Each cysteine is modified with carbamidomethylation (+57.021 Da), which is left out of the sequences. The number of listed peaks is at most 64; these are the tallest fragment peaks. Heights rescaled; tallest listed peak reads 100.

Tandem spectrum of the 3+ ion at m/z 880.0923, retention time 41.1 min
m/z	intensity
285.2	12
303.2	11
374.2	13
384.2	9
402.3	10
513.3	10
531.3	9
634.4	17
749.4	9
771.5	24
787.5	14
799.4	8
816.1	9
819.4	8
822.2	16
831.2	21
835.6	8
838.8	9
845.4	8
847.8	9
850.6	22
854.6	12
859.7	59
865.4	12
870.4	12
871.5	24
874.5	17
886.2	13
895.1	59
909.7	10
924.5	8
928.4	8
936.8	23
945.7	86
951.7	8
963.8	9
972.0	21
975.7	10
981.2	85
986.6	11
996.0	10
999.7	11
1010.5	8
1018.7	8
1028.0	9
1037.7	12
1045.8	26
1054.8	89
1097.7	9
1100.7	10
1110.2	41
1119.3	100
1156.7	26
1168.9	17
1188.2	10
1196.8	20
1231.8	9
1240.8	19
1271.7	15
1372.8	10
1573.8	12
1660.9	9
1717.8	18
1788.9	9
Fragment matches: 634.4 is y6; 771.5 is y7; 870.4 is y8; 1156.7 is y11; 1271.7 is y12; 1372.8 is y13; 1573.8 is y15; 787.5 is y15++; 1660.9 is y16; 831.2 is y16++; 1717.8 is y17; 859.7 is y17++; 1788.9 is y18; 895.1 is y18++; 945.7 is y19++; 981.2 is y20++; 1054.8 is y21++; 1119.3 is y22++; 1168.9 is y23++; 1240.8 is y25++; 303.2 is b4; 402.3 is b5; 531.3 is b6; 749.4 is b8; 886.2 is y18-H2O++; 972.0 is y20-H2O++; 1045.8 is y21-H2O++; 1110.2 is y22-H2O++; 1231.8 is y25-H2O++; 285.2 is b4-H2O; 384.2 is b5-H2O; 513.3 is b6-H2O; 374.2 is a5; 850.6 is y17-H2O++ or b9; 874.5 is precursor-H2O+++
Plausible peptides:
#1 SASGVEFATAGSSNTDTGKVHGSLETK [near certain]
Formula: C109H176N32O44
Error: +1.2 ppm
Cleavages seen: 16 of 26
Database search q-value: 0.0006
From protein: Non-selective voltage-gated ion channel VDAC2 (VDAC2, A0A6J0TT98)
Protein positions: 72-98
Protein's organism: Pogona vitticeps
Order taken from the database: S1-A2, S3-G4, S13-N14, T17-K19, G22-K27

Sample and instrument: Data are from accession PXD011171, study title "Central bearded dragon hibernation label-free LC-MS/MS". The sample was obtained from Pogona vitticeps. Proteolysis: trypsin. What were the spectra measured on? Orbitrap Fusion Lumos. Expect fragment mass errors of up to 0.5 m/z.